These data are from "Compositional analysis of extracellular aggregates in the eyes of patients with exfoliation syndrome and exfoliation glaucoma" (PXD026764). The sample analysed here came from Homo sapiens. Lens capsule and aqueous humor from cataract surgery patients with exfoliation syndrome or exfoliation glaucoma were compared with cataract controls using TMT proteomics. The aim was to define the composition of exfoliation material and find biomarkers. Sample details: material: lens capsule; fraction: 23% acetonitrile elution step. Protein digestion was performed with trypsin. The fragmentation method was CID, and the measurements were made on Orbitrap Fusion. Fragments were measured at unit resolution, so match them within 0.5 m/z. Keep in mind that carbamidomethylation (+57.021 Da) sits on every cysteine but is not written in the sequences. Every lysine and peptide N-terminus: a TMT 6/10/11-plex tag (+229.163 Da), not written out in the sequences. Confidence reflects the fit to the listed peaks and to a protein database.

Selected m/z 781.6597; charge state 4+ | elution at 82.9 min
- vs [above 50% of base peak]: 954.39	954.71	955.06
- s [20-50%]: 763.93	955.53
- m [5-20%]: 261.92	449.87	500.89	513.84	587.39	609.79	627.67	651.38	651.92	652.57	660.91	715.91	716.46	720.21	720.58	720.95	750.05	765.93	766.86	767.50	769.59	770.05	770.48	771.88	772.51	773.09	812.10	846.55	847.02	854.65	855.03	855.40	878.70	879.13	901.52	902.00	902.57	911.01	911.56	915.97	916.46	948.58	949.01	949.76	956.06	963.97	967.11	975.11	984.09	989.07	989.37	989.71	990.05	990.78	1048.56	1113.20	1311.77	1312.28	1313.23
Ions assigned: 261.92 -> y2 +SR; 846.55 -> y12++; 1312.28 -> y20++; 500.89 -> b2 +RD; 770.05 -> b5 +PTA; 651.92 -> b9++; 902.00 -> b13++; 769.59 -> b15+++ +KF; 878.70 -> b18+++ +QQA; 954.71 -> b20+++ +ID
Sequence: RDPTAEQFQEELEKFQQAIDSR
Certainty: 98%
Modified residues: only the fixed ones | Elemental formula: C130[13C]8H217N35[15N]2O45 | Bond coverage: 8 of 21 | Source protein: Caspase-14 (CASP14, P31944) | Residues: 54-75 | Neutral mass: 3122.610 Da | Order taken from the database: R1-D2, P3-A5, E6-Q9, E11-E13, K14-F15, Q16-A18, I19-D20, S21-R22